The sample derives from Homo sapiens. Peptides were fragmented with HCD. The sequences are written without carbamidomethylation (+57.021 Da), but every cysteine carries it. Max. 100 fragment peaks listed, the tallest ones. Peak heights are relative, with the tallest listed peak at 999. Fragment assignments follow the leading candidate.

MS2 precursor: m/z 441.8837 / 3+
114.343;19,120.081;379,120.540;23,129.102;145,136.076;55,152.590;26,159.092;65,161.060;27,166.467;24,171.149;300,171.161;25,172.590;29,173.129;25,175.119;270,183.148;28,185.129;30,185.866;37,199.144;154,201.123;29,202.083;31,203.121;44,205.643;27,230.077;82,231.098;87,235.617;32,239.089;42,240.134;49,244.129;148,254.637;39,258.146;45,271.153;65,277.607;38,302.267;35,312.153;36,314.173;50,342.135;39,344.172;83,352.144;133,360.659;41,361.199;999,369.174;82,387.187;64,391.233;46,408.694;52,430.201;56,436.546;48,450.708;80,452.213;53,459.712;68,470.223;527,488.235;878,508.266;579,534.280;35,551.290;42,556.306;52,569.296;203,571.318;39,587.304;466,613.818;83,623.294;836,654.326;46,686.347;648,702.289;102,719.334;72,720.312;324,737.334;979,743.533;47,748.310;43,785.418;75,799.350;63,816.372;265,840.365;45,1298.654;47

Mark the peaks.
120.081 = Imm-F, 159.092 = Imm-W, 172.590 = y2-17^2, 173.129 = TV-28 internal, 175.119 = y1, 201.123 = TV internal, 202.083 = ND-28 internal, 230.077 = ND internal, 231.098 = ET internal, 235.617 = b4-18^2, 240.134 = b2-18, 254.637 = y3^2, 258.146 = b2, 312.153 = y4^2, 344.172 = y2-17, 360.659 = y5-17^2, 361.199 = y2, 369.174 = y5^2, 387.187 = b3, 408.694 = b7^2, 470.223 = b4-18, 488.235 = b4, 508.266 = y3, 569.296 = b5-18, 587.304 = b5, 623.294 = y4, 719.334 = y5-18, 720.312 = y5-17, 737.334 = y5, 799.350 = b7-17, 816.372 = b7

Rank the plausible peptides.
KQ[+0.9840]ETVNDFWR
Chance of being right: 99%

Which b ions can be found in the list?
b2, b3, b4, b5 and b7.

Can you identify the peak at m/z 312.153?
m/z 312.153 = y4^2; the last 4 residues (DFWR), charge 2+.